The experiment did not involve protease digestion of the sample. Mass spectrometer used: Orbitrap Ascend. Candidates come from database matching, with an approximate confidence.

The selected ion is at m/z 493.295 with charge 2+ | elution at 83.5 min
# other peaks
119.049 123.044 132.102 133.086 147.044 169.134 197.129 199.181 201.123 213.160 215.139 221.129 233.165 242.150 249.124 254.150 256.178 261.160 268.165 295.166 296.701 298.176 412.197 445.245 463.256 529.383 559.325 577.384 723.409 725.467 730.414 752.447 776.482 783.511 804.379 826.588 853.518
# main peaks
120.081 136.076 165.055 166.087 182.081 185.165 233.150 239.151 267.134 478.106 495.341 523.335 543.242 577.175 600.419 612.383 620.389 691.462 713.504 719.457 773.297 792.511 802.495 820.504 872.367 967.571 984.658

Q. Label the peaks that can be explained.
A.
166.087	y1+
267.134	y2+
463.256	y4+
730.414	y7+
256.178	b2+
523.335	b5+
620.389	b6+
719.457	b7+
820.504	b8+
249.124	y2-H2O+
445.245	y4-H2O+
239.151	b2-NH3+
802.495	b8-H2O+
495.341	a5+
691.462	a7+
792.511	a8+
169.134	internal PV-CO
197.129	internal PV
201.123	internal VT
268.165	internal PGL
298.176	internal PVT
120.081	immonium F

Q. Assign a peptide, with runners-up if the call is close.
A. VRPGLPVTF
Match confidence: 99%

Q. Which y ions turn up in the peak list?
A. y1, y2, y4 and y7.